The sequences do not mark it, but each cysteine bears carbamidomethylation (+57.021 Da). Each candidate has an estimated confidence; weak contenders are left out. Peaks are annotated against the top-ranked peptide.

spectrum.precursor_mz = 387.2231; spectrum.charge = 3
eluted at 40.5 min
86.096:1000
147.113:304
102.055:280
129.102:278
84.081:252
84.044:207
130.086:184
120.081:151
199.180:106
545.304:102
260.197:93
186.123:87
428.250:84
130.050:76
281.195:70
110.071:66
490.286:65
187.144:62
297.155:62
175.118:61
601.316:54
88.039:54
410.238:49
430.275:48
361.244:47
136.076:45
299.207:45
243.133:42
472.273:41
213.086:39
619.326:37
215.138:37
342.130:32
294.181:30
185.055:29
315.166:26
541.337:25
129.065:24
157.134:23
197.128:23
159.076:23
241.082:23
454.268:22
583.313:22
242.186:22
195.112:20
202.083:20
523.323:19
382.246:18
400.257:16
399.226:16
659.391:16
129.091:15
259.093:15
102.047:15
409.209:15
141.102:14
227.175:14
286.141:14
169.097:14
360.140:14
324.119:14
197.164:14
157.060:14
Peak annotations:
* 147.11 = y1 +K
* 260.20 = y2 +I
* 361.24 = y3 +T
* 490.29 = y4 +E
* 619.33 = y5 +E
* 186.12 = b2 +GK
* 299.21 = b3 +I
* 428.25 = b4 +E
* 541.34 = b5 +L
* 129.10 = y1-18
* 130.09 = y1-17
* 242.19 = y2-18
* 472.27 = y4-18
* 601.32 = y5-18
* 169.10 = b2-17
* 281.20 = b3-18
* 141.10 = b3-18(2+)
* 410.24 = b4-18
* 523.32 = b5-18
* 400.26 = a4
* 187.14 = internal TI-28
* 197.13 = internal TI-18
* 215.14 = internal TI
* 241.08 = internal EE-18
* 243.13 = internal IE
* 259.09 = internal EE
* 342.13 = internal EET-18
* 360.14 = internal EET
* 84.04 = E-18 immonium
* 84.08 = K-17 immonium
* 86.10 = L/I immonium
* 102.06 = E immonium
Proposed sequence: GKIELEETIK - very strong
Modifications: none
Chemical formula: C51H90N12O18
Precursor error: -1.8 ppm
Intensity explained: 74%
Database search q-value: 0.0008
Species: Homo sapiens
Measured neutral mass: 1158.647 Da
Stretches of unproven order: G1-K2

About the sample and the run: Species in the dataset: Caenorhabditis elegans and Homo sapiens. The protein sample was treated with trypsin for digestion. Fragmentation by HCD; spectra measured on Q Exactive HF.